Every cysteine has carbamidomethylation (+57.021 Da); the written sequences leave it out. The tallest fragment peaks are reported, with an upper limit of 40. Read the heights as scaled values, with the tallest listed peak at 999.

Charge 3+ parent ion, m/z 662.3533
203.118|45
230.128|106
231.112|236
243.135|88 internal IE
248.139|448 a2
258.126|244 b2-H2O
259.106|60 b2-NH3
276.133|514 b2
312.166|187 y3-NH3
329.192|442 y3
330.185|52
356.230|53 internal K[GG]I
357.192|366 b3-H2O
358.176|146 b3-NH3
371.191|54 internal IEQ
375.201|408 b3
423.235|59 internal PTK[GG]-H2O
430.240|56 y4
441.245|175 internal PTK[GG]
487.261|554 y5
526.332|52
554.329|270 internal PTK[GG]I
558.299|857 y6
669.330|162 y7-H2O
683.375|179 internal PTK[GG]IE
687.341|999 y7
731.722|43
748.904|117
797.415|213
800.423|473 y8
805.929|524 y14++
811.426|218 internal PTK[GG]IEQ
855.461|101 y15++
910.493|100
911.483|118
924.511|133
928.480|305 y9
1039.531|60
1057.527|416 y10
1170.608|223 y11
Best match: QFVPTK[GG]IEQIEAGTPGR
Confidence: secure, 99%
PTMs: a diglycine remnant of ubiquitin on K6; Molecular formula: C87H141N25O28; Monoisotopic mass: 1984.0378 Da; Precursor error: +0.1 ppm; Backbone bonds with an ion: 11 of 16

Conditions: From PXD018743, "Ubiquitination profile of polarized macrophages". The sample material stems from Mus musculus. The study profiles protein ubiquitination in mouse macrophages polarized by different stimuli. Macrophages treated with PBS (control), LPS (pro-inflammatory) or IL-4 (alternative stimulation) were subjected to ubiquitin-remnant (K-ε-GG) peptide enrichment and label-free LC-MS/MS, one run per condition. Urea lysis, DTT reduction, iodoacetamide alkylation, trypsin digestion, C18 desalting, K-ε-GG antibody enrichment (PTMScan); nanoLC on 30 cm C18 column, Q Exactive Plus data-dependent top 10, positive mode. Sample conditions: material: macrophages; treatment: lipopolysaccharide; extract: K-ε-GG ubiquitin remnant peptide enrichment. The digesting enzyme was trypsin. Dissociation method: HCD.